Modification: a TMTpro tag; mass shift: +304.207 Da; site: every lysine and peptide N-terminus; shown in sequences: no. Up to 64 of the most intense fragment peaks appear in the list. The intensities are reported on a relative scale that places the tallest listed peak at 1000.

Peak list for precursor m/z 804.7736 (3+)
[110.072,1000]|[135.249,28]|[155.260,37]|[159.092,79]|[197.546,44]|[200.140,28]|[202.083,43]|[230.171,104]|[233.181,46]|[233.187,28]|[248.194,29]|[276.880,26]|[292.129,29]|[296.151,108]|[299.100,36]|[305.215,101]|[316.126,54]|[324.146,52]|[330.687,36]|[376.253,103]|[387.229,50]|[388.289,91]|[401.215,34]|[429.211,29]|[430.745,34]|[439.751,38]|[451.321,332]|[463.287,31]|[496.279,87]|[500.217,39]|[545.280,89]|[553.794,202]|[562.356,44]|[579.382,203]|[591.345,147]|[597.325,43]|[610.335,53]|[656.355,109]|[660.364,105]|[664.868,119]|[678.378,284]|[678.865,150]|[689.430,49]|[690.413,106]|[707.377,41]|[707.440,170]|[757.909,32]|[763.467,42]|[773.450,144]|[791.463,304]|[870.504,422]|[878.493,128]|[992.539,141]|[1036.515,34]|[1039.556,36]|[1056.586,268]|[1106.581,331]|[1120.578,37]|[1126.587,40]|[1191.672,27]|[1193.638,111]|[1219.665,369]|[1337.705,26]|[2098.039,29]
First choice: ASQSISNNLHWYQQK (confidence 99%)
Share of listed intensity explained: 77%
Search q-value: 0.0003
From protein: Immunoglobulin kappa chain variable 5-43 (Igkv5-43, A0A0B4J1J2)
Position in protein: 45-59
Organism: Mus musculus
Observed mass: 2411.299 Da
Residues the ladder does not order: none
Assigned peaks:
y1 451.321
y2 579.382
y3 707.440
y4 870.504
y5 1056.586
y6 1193.638
y6^2 597.325
b1 376.253
b2 463.287
b3 591.345
b4 678.378
b5 791.463
b6 878.493
b7 992.539
b8 1106.581
b9 1219.665
b10^2 678.865
y2-NH3 562.356
y3-H2O 689.430
y3-NH3 690.413
y5-NH3 1039.556
b4-H2O 660.364
b5-H2O 773.450
a5 763.467
a9 1191.672
internal SN 202.083
internal YQ 292.129
internal HW-CO 296.151
internal SNN 316.126
internal HW 324.146
internal ISNN 429.211
imm(H) 110.072
imm(W) 159.092
tag ion 305.215

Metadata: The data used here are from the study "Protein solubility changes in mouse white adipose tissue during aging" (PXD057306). Biological source: Mus musculus. The sample: run type: fraction series; material: white adipose tissue; fraction: basic pH reverse phase fraction 40. Protein cleavage by trypsin. Instrument and fragmentation method: Q Exactive HF, HCD.